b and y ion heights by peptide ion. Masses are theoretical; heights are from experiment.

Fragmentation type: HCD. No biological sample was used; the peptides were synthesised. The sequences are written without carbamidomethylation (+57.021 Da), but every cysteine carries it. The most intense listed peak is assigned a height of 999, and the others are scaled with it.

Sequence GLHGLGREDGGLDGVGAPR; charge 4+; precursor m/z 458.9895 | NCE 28
136.589 / 22 (y2++)
171.113 / 12 (b2)
175.119 / 31 (y1)
200.619 / 16 (y4++)
250.153 / 12 (y5++)
272.172 / 136 (y2)
308.172 / 66 (b3)
343.209 / 43 (y3)
365.193 / 19 (b4)
400.230 / 999 (y4)
426.546 / 12 (b13+++)
449.741 / 16 (y10++)
468.238 / 21 (b9++)
478.277 / 15 (b5)
496.749 / 29 (b10++)
499.299 / 25 (y5)
525.260 / 201 (b11++)
535.299 / 6 (b6)
556.320 / 32 (y6)
581.802 / 139 (b12++)
639.315 / 140 (b13++)
667.826 / 600 (b14++)
671.347 / 9 (y7)
717.360 / 12 (b15++)
745.871 / 15 (b16++)
784.431 / 9 (y8)
1049.512 / 15 (b11)

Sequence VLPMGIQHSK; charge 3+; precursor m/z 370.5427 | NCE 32
147.113 / 255 (y1)
186.106 / 52 (y3++)
213.160 / 349 (b2)
234.145 / 397 (y2)
335.188 / 146 (y6++)
371.204 / 865 (y3)
400.708 / 144 (y7++)
449.234 / 169 (y8++)
499.262 / 217 (y4)
612.346 / 134 (y5)
669.368 / 999 (y6)
800.408 / 813 (y7)
897.461 / 55 (y8)

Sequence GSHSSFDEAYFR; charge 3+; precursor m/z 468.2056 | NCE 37
145.061 / 5 (b2)
175.119 / 500 (y1)
243.129 / 47 (y3++)
282.120 / 221 (b3)
302.130 / 7 (b6++)
322.187 / 632 (y2)
359.643 / 17 (b7++)
369.152 / 151 (b4)
456.184 / 102 (b5)
485.251 / 999 (y3)
556.288 / 703 (y4)
603.252 / 62 (b6)
685.330 / 236 (y5)
718.279 / 171 (b7)
800.357 / 77 (y6)
847.322 / 53 (b8)
918.359 / 9 (b9)

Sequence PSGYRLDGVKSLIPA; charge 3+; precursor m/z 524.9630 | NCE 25
185.092 / 49 (b2)
187.108 / 976 (y2)
242.114 / 5 (b3)
300.192 / 16 (y3)
337.685 / 10 (b6++)
395.198 / 310 (b7++)
537.291 / 44 (b10++)
561.278 / 7 (b5)
580.807 / 43 (b11++)
637.349 / 197 (b12++)
674.362 / 28 (b6)
693.891 / 999 (b13++)
694.898 / 230 (y13++)
738.414 / 161 (y14++)
742.417 / 7 (b14++)
784.493 / 64 (y8)
789.389 / 38 (b7)
945.479 / 39 (b9)
1073.574 / 10 (b10)
1160.606 / 5 (b11)
1273.690 / 5 (b12)

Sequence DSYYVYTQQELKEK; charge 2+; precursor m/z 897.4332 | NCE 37
147.113 / 86 (y1)
203.066 / 166 (b2)
276.155 / 211 (y2)
366.130 / 999 (b3)
404.250 / 341 (y3)
502.275 / 53 (y8++)
517.334 / 296 (y4)
529.193 / 335 (b4)
583.806 / 68 (y9++)
628.261 / 82 (b5)
633.340 / 25 (y10++)
646.377 / 206 (y5)
774.436 / 144 (y6)
902.494 / 143 (y7)
1003.542 / 492 (y8)
1166.605 / 736 (y9)
1265.674 / 356 (y10)
1428.737 / 97 (y11)

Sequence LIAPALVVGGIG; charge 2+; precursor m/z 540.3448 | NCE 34
189.123 / 671 (y2)
227.175 / 999 (b2)
246.145 / 214 (y3)
298.213 / 284 (b3)
303.166 / 338 (y4)
395.265 / 239 (b4)
402.235 / 517 (y5)
466.302 / 536 (b5)
501.303 / 168 (y6)
579.386 / 670 (b6)
678.455 / 871 (b7)
777.523 / 92 (b8)
782.477 / 78 (y9)
834.545 / 79 (b9)
891.566 / 388 (b10)

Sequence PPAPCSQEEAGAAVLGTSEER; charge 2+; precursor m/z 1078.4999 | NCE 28
175.119 / 332 (y1)
195.113 / 290 (b2)
266.150 / 949 (b3)
304.162 / 211 (y2)
520.236 / 165 (y4)
678.305 / 363 (y6)
738.324 / 151 (b7)
791.389 / 492 (y7)
867.367 / 226 (b8)
890.458 / 298 (y8)
945.929 / 878 (y18++)
961.495 / 346 (y9)
981.447 / 753 (y19++)
996.409 / 206 (b9)
1029.974 / 999 (y20++)
1089.553 / 531 (y11)
1160.591 / 396 (y12)
1195.505 / 156 (b12)
1266.542 / 256 (b13)
1289.633 / 340 (y13)
1365.610 / 168 (b14)
1418.676 / 241 (y14)
1890.850 / 352 (y18)

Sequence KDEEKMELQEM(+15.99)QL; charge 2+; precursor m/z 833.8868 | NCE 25
244.129 / 163 (b2)
260.160 / 412 (y2)
373.172 / 147 (b3)
407.196 / 409 (y3)
502.214 / 172 (b4)
536.238 / 243 (y4)
566.271 / 26 (b9++)
583.283 / 66 (y9++)
630.309 / 314 (b5)
630.792 / 90 (b10++)
664.297 / 310 (y5)
704.310 / 403 (b11++)
761.350 / 288 (b6)
768.339 / 999 (b12++)
777.381 / 351 (y6)
890.392 / 354 (b7)
906.424 / 113 (y7)
1003.477 / 403 (b8)
1037.464 / 91 (y8)
1131.535 / 395 (b9)
1165.559 / 87 (y9)
1260.578 / 212 (b10)
1407.613 / 130 (b11)
1423.644 / 26 (y11)

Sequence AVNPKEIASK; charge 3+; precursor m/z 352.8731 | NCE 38
147.113 / 658 (y1)
171.113 / 379 (b2)
234.145 / 999 (y2)
285.156 / 27 (b3)
305.182 / 735 (y3)
338.205 / 56 (y6++)
386.732 / 411 (y7++)
418.266 / 389 (y4)
547.309 / 651 (y5)
639.346 / 30 (b6)
675.404 / 503 (y6)
772.456 / 344 (y7)

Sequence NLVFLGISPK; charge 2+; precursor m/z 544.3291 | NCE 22
147.113 / 5 (y1)
228.134 / 675 (b2)
244.166 / 51 (y2)
327.203 / 544 (b3)
331.198 / 163 (y3)
381.231 / 10 (y7++)
430.766 / 34 (y8++)
444.282 / 26 (y4)
474.271 / 71 (b4)
487.308 / 31 (y9++)
501.303 / 194 (y5)
587.355 / 51 (b5)
614.387 / 175 (y6)
644.377 / 27 (b6)
757.461 / 54 (b7)
761.456 / 978 (y7)
844.493 / 18 (b8)
860.524 / 999 (y8)
973.608 / 5 (y9)